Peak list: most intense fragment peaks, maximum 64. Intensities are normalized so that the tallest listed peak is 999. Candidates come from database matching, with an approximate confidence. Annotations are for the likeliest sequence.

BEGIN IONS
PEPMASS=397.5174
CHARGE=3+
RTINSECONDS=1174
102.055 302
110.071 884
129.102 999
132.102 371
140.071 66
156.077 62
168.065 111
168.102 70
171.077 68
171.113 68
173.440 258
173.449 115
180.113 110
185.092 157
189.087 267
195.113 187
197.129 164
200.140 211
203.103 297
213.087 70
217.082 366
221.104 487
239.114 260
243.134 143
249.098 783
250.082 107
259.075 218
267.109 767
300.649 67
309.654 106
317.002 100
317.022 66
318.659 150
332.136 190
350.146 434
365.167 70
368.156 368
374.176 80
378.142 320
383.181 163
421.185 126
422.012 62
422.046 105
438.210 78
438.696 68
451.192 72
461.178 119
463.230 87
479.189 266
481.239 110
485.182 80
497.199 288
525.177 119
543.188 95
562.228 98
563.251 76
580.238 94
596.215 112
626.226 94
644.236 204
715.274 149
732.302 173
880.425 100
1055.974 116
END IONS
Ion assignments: 102.06 is imm. E | 110.07 is imm. H | 132.10 is y1 | 203.10 is a2 | 213.09 is b2-H2O | 243.13 is y2-H2O | 350.15 is b3-H2O | 368.16 is b3 | 479.19 is b4-H2O | 485.18 is internal-HEM(ox)A | 497.20 is b4 | 543.19 is internal-EHEM(ox) | 580.24 is b5-CH4SO | 626.23 is b5-H2O | 644.24 is b5 | 715.27 is b6
Best match: TEHEM(ox)AKSEI
Match probability: 99%
Calculated mass: 1189.5285 Da
Cleavages seen: 5 of 9
Taxon: Homo sapiens
Observed mass: 1189.530 Da
Order not shown by the fragments: T1-H3, K7-E9

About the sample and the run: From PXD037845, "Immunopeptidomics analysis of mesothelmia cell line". Organism: Homo sapiens. The peptides were measured without protease digestion. Run on Orbitrap Fusion.